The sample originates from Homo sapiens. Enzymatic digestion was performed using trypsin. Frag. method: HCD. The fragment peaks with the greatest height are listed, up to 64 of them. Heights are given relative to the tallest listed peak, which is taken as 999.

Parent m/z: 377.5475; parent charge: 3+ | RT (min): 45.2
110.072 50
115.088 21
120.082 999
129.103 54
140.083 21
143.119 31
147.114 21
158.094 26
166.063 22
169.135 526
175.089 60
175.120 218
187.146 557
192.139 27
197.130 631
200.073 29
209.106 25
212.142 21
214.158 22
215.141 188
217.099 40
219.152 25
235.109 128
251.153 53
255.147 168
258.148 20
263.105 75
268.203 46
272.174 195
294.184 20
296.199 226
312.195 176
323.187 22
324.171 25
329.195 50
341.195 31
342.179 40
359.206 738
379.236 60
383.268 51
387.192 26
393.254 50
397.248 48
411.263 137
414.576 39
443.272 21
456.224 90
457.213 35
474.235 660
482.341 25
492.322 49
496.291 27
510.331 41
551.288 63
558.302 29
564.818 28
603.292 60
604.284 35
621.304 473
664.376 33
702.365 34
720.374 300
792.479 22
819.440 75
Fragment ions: {"175.120": "y(1) +R", "272.174": "y(2) +P", "359.206": "y(3) +S", "474.235": "y(4) +D", "621.304": "y(5) +F", "720.374": "y(6) +V", "819.440": "y(7) +V", "215.141": "b(2) +TL", "312.195": "b(3) +P", "411.263": "b(4) +V", "510.331": "b(5) +V", "158.094": "y(1)-NH3", "255.147": "y(2)-NH3", "341.195": "y(3)-H2O", "342.179": "y(3)-NH3", "456.224": "y(4)-H2O", "603.292": "y(5)-H2O", "702.365": "y(6)-H2O", "197.130": "b(2)-H2O", "294.184": "b(3)-H2O", "393.254": "b(4)-H2O", "492.322": "b(5)-H2O", "187.146": "a(2)", "383.268": "a(4)", "482.341": "a(5)", "235.109": "int. FD-CO", "263.105": "int. FD", "296.199": "int. PVV", "443.272": "int. PVVF", "120.082": "imm F"}
Best candidate: TLPVVFDSPR
Confidence: confident, 99%
Next best: none
Monoisotopic mass: 1129.6132 Da; Share of listed intensity explained: 80%; Cleavages seen: 8 of 9